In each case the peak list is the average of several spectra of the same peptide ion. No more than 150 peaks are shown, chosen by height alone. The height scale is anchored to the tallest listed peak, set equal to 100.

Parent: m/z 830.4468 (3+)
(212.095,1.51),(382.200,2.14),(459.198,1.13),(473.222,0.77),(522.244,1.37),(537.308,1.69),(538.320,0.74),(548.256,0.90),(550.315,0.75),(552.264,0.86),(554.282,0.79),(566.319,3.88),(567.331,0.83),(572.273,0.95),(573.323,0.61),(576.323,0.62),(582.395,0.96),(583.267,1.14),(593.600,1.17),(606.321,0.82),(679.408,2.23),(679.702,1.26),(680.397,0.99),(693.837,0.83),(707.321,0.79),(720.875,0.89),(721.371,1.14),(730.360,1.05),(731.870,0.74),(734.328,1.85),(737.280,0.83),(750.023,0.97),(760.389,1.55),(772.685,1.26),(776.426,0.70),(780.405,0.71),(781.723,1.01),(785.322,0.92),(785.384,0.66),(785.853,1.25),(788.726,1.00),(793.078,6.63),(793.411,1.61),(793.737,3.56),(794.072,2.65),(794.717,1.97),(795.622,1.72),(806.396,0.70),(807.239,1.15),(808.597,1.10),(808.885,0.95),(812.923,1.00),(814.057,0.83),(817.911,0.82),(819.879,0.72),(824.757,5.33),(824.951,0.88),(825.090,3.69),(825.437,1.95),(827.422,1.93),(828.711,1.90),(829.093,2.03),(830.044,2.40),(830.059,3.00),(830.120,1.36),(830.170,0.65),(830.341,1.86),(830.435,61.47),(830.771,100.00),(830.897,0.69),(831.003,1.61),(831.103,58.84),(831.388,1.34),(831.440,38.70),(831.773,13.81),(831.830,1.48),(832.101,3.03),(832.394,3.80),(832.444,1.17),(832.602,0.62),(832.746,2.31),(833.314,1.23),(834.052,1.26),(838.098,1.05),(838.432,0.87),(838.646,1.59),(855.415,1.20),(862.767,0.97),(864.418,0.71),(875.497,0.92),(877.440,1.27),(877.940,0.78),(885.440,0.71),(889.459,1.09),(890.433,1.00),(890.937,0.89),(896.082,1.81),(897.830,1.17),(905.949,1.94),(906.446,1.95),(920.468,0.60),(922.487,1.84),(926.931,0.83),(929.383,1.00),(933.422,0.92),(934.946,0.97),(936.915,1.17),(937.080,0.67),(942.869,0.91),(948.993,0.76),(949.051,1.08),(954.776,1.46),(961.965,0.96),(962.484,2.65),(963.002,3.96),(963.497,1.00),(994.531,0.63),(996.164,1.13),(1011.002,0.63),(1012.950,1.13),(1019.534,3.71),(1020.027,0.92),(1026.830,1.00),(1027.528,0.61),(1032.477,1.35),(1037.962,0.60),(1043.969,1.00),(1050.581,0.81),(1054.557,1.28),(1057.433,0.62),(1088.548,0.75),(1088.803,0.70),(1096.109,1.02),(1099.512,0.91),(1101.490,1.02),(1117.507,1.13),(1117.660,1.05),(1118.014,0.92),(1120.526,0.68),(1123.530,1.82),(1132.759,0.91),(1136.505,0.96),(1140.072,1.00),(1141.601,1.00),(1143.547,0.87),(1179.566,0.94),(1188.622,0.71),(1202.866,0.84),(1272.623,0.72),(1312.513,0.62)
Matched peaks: 812.923: y14²⁺, 877.440: y15²⁺ +E, 905.949: y16²⁺ +G, 962.484: y17²⁺ +L, 1054.557: y19²⁺ +AI, 1140.072: y21²⁺ +GN, 760.389: y21³⁺, 1188.622: y22²⁺ +P, 382.200: b4, 566.319: b6 +AI, 679.408: b7 +L, 922.487: b10 +GEG, 1050.581: b11 +K, 885.440: b17²⁺, 538.320: a6, 824.757: precursor-NH3³⁺, 830.435: precursor³⁺, 567.331: b6 M+1, 825.090: precursor-NH3³⁺ M+1, 825.437: precursor-NH3³⁺ M+2, 830.771: precursor³⁺ M+1, 831.103: precursor³⁺ M+2, 831.440: precursor³⁺ M+3, 877.940: y15²⁺ M+1, 906.446: y16²⁺ M+1, 963.002: y17²⁺ M+1, 963.497: y17²⁺ M+2
Likeliest peptide: LPGNAILGEGKPENQNHAIIFTR
Match probability: 0.90
Competing matches: none
Monoisotopic mass: 2488.3187 Da
Cleavages seen: 10 of 22
Residues whose order the peaks leave open: G3-N4, A5-I6, P12-H17, A18-R23

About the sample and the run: Source organism: Zea mays. Acquired with CID fragmentation.